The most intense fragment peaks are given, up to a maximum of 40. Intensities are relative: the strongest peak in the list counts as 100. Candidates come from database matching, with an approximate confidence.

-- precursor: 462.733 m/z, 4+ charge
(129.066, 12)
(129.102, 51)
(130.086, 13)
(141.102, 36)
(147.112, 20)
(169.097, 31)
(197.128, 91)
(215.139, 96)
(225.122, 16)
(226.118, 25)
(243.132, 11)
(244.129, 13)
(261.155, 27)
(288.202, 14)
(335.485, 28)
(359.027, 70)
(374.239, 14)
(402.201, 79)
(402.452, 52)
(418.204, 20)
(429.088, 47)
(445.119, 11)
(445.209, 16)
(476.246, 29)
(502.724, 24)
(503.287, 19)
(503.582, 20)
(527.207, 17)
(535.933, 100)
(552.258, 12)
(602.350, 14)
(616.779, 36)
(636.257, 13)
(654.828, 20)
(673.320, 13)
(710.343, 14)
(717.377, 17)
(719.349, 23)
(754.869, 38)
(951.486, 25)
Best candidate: ELPAENDKPHDVEINK
P(correct): 0.99
Elemental formula: C79H126N22O29
Calculated monoisotopic mass: 1846.9061 Da
Matched intensity: 64%
Backbone bonds with an ion: 11 of 15
Stretches of unproven order: E1-L2, N6-K8, P9-H10
Annotation: 535.933 is y14^3, 215.139 is a2, 402.201 is y14^4, 402.452 is y14^4 M+1, 129.102 is y1-H2O, 754.869 is y13^2, 141.102 is int. PA-CO, 169.097 is int. PA, 476.246 is y8^2, 261.155 is y2, 951.486 is y8, 719.349 is y12^2, 147.112 is y1, 654.828 is y11^2, 503.582 is y13^3, 527.207 is int. PAEND, 717.377 is y6, 225.122 is b2-H2O, 710.343 is y12-H2O^2, 602.350 is y5, 374.239 is y3, 244.129 is y2-NH3, 130.086 is y1-NH3, 673.320 is b12^2, 243.132 is b2

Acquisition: The biological material was derived from Homo sapiens. These are HCD spectra.